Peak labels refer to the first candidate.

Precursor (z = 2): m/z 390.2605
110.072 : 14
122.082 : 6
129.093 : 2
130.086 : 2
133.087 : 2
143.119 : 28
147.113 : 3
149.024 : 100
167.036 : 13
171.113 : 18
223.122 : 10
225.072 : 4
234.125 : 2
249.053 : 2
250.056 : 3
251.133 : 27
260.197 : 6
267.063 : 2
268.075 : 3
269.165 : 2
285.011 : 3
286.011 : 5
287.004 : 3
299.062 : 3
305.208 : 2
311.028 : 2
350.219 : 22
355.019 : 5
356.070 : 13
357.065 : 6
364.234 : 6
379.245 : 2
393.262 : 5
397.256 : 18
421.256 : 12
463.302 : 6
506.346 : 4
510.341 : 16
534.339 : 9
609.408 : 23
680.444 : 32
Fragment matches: 110.072 (imm H); 130.086 (y(1)-NH3); 143.119 (a(2)); 147.113 (y(1)); 171.113 (b(2)); 260.197 (y(2)); 305.208 (y(5)^2+); 350.219 (int VLH); 364.234 (int LHL); 379.245 (y(3)-H2O); 397.256 (y(3)); 421.256 (int AVLH); 463.302 (int VLHL); 510.341 (y(4)); 609.408 (y(5)); 680.444 (y(6))
Interpretation: VAVLHLK
Chance of being right: 99%
Theoretical neutral mass: 778.5065 Da | Share of listed intensity explained: 47% | Bonds covered: 6 of 6 | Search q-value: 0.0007 | From protein: Adenosylhomocysteinase (GSPATT00004317001, A0BCF6) | Position in protein: 439-445 | Species: Paramecium tetraurelia

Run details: The sample was obtained from Paramecium tetraurelia. Conditions of this sample: material: whole-cell extract; time: beginning of sexual cycle (meiosis); medium: WGP medium, then starved; extract: anti-FLAG immunoprecipitate. Cleavage enzyme: trypsin. Acquired on Q Exactive.